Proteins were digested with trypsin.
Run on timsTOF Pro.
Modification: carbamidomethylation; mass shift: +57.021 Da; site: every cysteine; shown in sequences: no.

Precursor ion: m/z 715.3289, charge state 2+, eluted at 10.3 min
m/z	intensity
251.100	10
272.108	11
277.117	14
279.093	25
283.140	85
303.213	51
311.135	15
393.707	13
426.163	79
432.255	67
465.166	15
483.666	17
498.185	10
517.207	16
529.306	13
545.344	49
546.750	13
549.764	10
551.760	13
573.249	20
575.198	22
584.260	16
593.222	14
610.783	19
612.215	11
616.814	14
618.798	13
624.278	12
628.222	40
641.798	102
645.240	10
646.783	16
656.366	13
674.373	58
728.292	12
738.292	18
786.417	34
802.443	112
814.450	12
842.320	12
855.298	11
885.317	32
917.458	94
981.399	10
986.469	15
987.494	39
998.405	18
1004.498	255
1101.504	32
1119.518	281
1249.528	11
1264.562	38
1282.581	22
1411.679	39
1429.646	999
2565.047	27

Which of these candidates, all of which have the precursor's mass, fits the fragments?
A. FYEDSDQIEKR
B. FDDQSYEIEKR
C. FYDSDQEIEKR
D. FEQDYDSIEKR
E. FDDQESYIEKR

Final answer: C, FYDSDQEIEKR.

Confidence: 0.99
Assignments: 303.213 [y2] | 432.255 [y3] | 545.344 [y4] | 674.373 [y5] | 802.443 [y6] | 917.458 [y7] | 1004.498 [y8] | 1119.518 [y9] | 1282.581 [y10] | 641.798 [y10++] | 311.135 [b2] | 426.163 [b3] | 628.222 [b5] | 885.317 [b7] | 998.405 [b8] | 656.366 [y5-H2O] | 986.469 [y8-H2O] | 1101.504 [y9-H2O] | 551.760 [y9-NH3++] | 1264.562 [y10-H2O] | 981.399 [b8-NH3] | 283.140 [a2] | 1429.646 [p]